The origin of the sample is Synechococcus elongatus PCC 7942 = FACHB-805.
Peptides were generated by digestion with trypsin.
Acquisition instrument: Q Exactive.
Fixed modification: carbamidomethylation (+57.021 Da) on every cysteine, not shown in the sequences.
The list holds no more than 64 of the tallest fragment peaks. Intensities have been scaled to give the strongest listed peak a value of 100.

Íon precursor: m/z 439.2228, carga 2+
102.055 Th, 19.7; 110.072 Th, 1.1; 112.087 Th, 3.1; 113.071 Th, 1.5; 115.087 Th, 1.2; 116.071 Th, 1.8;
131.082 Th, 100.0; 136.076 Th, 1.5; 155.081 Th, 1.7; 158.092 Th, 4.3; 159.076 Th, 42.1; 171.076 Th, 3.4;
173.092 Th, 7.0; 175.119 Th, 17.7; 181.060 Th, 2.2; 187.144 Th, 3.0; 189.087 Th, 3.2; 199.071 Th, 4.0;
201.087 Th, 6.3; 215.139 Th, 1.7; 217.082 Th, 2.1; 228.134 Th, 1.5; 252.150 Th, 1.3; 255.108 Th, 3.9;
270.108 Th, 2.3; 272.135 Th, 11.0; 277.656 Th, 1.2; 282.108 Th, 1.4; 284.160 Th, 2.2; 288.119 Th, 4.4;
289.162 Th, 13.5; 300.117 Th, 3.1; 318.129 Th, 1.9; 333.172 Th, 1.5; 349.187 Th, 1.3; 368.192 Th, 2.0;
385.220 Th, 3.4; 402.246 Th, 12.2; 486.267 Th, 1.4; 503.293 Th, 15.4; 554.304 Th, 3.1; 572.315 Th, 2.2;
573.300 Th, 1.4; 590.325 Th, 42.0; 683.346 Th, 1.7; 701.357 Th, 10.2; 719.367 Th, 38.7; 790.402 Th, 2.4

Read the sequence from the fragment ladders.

At charge 2+, a precursor m/z of 439.2228 gives a neutral mass of 876.431 Da.

y series, C-terminal end first, starting from the mass of water plus a proton (19.018):
y1 175.119: +156.101 = R
y2 289.162: +114.043 = N
y3 402.246: +113.084 = L/I
y4 503.293: +101.047 = T
y5 590.325: +87.032 = S
y6 719.367: +129.042 = E
y7 790.402: +71.035 = A
Taking the last y ion from MH+ leaves 87.04 = S

b series, reading in from the N-terminus, initial value a proton (1.007):
b2 159.076: +158.069 = tentatively A + S, or G + T, order unknown
b3 288.119: +129.043 = E

The sequence assigned to this spectrum is SAESTLNR, and its computed mass is 876.430 Da. Note that the steps do not separate L from I.

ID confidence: 99%
Peak identities: a2 131.082; b2 159.076; y5 590.325; y6 719.367; imm E 102.055; y1 175.119; y4 503.293; y2 289.162; y3 402.246; y2-NH3 272.135; y6-H2O 701.357; internal AE-CO 173.092; internal AE 201.087; b3 288.119; y1-NH3 158.092; internal ES-H2O 199.071; internal ST-H2O 171.076; y3-NH3 385.220; internal ST 189.087; imm R-NH3 112.087; internal EST-H2O 300.117; internal TL-CO 187.144; y7 790.402; b3-H2O 270.108; y5-H2O 572.315; internal ES 217.082; internal EST 318.129; internal TL 215.139; internal LN 228.134; y5-NH3 573.300; y4-NH3 486.267; y4++ 252.150